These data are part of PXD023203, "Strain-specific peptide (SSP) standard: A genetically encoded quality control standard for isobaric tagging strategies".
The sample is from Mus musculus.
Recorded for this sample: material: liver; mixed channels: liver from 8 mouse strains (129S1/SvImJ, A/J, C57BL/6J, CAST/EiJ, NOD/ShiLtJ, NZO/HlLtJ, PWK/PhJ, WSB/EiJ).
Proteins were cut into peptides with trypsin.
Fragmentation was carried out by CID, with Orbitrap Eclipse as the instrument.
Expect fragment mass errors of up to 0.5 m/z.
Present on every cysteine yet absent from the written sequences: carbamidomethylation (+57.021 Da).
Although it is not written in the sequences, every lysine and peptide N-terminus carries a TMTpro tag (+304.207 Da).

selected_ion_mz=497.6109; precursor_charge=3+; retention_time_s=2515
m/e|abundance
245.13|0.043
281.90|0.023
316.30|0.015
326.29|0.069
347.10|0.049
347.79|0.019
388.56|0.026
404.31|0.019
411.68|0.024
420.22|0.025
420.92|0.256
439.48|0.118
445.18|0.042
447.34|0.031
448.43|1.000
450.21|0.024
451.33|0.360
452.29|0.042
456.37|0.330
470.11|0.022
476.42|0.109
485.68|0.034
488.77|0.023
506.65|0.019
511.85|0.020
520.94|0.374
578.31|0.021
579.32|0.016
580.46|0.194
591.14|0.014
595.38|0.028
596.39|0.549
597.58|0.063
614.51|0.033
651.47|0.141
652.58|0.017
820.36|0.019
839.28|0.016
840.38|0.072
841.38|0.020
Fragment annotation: 451.33 (y1 +K), 580.46 (y2 +E), 651.47 (y3 +A), 326.29 (y3²⁺), 448.43 (y5²⁺ +PM(+15.99)), 596.39 (b3 +GSF), 840.38 (b5 +PM(+15.99)), 420.92 (b5²⁺), 456.37 (b6²⁺ +A), 520.94 (b7²⁺ +E), 439.48 (y5-H2O²⁺), 578.31 (b3-H2O), 447.34 (b6-H2O²⁺), 511.85 (b7-H2O²⁺), 452.29 (y1+i), 597.58 (b3+i), 652.58 (y3+i), 841.38 (b5+i)
Best candidate: GSFPM(+15.99)AEK
Confidence in the match: moderate
Not ruled out: FQAEMEK (very low)
The fragments do not clearly separate these candidates.
Precursor neutral mass: 1489.811 Da